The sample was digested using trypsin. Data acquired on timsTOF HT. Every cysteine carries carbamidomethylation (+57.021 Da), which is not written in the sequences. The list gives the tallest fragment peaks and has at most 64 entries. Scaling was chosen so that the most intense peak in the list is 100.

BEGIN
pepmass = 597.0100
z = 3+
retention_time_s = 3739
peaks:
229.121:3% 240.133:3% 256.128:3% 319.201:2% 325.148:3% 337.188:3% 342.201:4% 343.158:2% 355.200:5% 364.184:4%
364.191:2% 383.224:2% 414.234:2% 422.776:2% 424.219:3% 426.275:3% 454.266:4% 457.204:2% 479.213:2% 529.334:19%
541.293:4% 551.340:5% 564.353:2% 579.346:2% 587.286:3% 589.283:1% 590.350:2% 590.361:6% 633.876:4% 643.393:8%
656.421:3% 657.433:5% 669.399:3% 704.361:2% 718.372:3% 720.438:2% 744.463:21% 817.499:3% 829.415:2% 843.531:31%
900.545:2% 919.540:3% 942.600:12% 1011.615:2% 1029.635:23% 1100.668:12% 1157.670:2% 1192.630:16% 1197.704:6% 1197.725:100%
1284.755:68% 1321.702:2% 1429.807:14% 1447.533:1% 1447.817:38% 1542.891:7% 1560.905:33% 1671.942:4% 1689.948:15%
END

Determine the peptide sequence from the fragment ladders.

The uncharged mass of the precursor at m/z 597.0100 (3+) is 1788.008 Da.

y ladder, starting at 19.018 for water plus a proton, read from the C-terminus:
y ion 319.201: +300.183 = a stretch of undetermined residues
y ion 529.334: +210.133 = maybe L/I + P; order not shown
y ion 657.433: +128.099 = K
y ion 744.463: +87.030 = S
y ion 843.531: +99.068 = V
y ion 942.600: +99.069 = V
y ion 1029.635: +87.035 = S
y ion 1100.668: +71.033 = A
y ion 1197.725: +97.057 = P
y ion 1284.755: +87.030 = S
y ion 1447.817: +163.062 = Y
y ion 1560.905: +113.088 = L/I
y ion 1689.948: +129.043 = E
Going from the last y ion to the whole peptide (MH+): 99.07 = V

The b ions, taken from the N-terminus, build up from a proton (1.007):
b2 229.121: +228.114 = maybe D + L/I, or E + V; order not shown
b3 342.201: +113.080 = L/I

So far the sequence reads VELYSPASVVSK[gap 210.133][gap 300.183], with masses in place of the unread parts. L stands for leucine or isoleucine, which have the same mass.

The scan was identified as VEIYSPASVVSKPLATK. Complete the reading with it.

The gap of 210.133 is PL, calculated 210.137.
The gap of 300.183 is ATK, calculated 300.180.
Calculated mass 1788.003 Da; observed 1788.008 Da.

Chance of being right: 99%
Identified fragments: 229.121 (b2) | 256.128 (int. SPA) | 319.201 (y3) | 342.201 (b3) | 355.200 (int. PASV) | 426.275 (int. SKPL) | 454.266 (int. PASVV) | 529.334 (y5) | 590.361 (y12-H2O^2) | 633.876 (y13-H2O^2) | 657.433 (y6) | 744.463 (y7) | 829.415 (b8-H2O) | 843.531 (y8) | 942.600 (y9) | 1011.615 (y10-H2O) | 1029.635 (y10) | 1100.668 (y11) | 1197.725 (y12) | 1284.755 (y13) | 1429.807 (y14-H2O) | 1447.817 (y14) | 1542.891 (y15-H2O) | 1560.905 (y15) | 1671.942 (y16-H2O) | 1689.948 (y16)